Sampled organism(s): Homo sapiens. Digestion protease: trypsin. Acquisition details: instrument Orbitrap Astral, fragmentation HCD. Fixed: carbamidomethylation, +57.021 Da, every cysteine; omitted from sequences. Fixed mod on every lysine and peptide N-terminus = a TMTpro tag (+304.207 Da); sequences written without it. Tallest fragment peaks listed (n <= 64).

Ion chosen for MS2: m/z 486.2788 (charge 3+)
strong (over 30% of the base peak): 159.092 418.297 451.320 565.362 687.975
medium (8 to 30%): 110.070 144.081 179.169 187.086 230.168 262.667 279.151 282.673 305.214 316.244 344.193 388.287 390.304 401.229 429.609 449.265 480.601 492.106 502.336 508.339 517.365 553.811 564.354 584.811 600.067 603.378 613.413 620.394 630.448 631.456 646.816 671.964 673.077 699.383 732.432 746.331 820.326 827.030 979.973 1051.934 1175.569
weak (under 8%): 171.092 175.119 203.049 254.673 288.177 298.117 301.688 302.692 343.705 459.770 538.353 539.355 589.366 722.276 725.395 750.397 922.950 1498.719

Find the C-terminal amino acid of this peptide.
Lysine, symbol K.

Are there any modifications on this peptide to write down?
The answer is no.

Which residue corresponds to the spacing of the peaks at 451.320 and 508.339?
Observed difference: 57.019. Matching residue: glycine (G). Residue mass: 57.021.

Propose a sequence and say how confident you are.
IWQCGGK - 95%

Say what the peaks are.
159.092  imm(W)
254.673  y2^2
305.214  cleaved tag
390.304  a1
418.297  b1
451.320  y1
480.601  prec-NH3^3
508.339  y2
565.362  y3
725.395  y4
732.432  b3